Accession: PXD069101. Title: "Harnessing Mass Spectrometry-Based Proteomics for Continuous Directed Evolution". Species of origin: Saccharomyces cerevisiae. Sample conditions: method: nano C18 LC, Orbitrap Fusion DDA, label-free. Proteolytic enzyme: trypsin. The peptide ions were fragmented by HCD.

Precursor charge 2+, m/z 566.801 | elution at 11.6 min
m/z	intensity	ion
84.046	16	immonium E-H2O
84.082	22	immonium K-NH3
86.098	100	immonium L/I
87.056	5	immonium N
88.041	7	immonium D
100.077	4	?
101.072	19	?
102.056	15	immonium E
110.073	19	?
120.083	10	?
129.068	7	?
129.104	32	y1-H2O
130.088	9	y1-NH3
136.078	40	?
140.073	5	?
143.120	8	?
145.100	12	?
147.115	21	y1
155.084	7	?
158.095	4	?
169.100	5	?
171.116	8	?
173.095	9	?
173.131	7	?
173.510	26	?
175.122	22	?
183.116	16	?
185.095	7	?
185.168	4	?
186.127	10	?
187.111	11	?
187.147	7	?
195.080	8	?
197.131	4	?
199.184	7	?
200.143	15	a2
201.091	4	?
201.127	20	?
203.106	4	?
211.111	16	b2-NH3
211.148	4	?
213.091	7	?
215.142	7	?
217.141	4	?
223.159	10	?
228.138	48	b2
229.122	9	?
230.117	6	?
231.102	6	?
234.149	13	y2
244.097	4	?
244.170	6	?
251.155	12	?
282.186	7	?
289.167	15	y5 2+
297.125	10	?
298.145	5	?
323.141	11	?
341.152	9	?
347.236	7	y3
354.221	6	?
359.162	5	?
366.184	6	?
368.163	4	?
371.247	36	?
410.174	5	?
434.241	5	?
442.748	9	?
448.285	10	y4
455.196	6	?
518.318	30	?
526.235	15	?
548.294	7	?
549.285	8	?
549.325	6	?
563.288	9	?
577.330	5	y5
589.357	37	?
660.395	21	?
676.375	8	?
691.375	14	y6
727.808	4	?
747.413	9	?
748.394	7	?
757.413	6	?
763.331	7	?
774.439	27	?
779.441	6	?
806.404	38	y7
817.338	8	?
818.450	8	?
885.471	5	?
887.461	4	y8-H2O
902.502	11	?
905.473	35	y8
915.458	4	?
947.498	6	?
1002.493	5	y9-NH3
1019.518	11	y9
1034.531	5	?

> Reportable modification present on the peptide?
None.

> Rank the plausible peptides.
1) LNVDNETLSK - near certain

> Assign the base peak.
The annotation at m/z 86.098 is immonium L/I, which stands for the immonium ion of leucine or isoleucine.

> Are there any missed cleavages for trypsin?
No missed sites.

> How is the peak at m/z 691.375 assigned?
m/z 691.375 represents y6, namely the last 6 residues (NETLSK), charge 1+.